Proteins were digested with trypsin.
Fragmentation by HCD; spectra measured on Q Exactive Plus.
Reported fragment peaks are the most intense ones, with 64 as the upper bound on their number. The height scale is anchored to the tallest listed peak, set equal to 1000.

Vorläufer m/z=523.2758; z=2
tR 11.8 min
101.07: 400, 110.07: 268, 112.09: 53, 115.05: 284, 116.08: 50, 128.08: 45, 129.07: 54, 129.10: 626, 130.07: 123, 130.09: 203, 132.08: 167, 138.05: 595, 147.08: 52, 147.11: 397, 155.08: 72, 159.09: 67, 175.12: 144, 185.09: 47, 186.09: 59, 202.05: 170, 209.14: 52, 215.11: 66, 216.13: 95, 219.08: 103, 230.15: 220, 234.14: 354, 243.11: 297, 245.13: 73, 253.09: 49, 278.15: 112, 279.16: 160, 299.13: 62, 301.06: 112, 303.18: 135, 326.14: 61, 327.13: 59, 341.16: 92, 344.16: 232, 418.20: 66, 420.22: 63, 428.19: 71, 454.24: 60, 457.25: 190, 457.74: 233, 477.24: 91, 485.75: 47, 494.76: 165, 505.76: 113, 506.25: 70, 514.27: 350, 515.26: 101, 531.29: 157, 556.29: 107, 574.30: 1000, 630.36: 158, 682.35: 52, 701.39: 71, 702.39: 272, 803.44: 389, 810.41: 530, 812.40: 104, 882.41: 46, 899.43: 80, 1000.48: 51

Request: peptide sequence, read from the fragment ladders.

The precursor at m/z 523.2758, charge 2+, has a neutral mass of 1044.537 Da.

For the y series, read from the C-terminus and start from water plus a proton (19.018):
y1 147.11: +128.09 = K
y2 234.14: +87.03 = S
y3 420.22: +186.08 = W
y4 477.24: +57.02 = G
y5 574.30: +97.06 = P
y6 702.39: +128.09 = K
y7 803.44: +101.05 = T
From: last y ion; to: whole peptide (MH+); difference: 242.10 = a gap (could be N + Q, in either order)

From the N-terminus, the b series, with one proton (1.007) as its origin:
b? 115.05: +114.04 = tentatively N, or G + G
b? 243.11: +128.06 = Q
b? 344.16: +101.05 = T
b? 812.40: +468.24 = a stretch of undetermined residues
b? 899.43: +87.03 = S
Final b -> MH+ less water: 128.10 = K

Result: [gap 114.04]QTKPGWSK, incomplete where a mass is shown.

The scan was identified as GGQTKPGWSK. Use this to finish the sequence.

The gap of 114.04 is GG, calculated 114.043.
Total: 1044.535 Da calculated, 1044.537 Da from the precursor.

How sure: 99%
Peak annotations: 574.30 [y5], 129.10 [y1-18], 101.07 [Q immonium], 147.11 [y1], 803.44 [y7], 234.14 [y2], 514.27 [precursor-18^2], 243.11 [b3], 115.05 [b2], 702.39 [y6], 457.74 [y8-17^2], 344.16 [b4], 230.15 [TK internal], 130.09 [y1-17], 457.25 [y8-18^2], 494.76 [y9^2], 556.29 [y5-18], 812.40 [b8], 216.13 [y2-18], 341.16 [PGW internal], 477.24 [y4], 899.43 [b9], 155.08 [PG internal], 159.09 [W immonium], 215.11 [a3], 420.22 [y3], 326.14 [b4-18], 454.24 [b5-18], 186.09 [GQ internal], 327.13 [b4-17], 485.75 [y9-18^2], 882.41 [b9-17]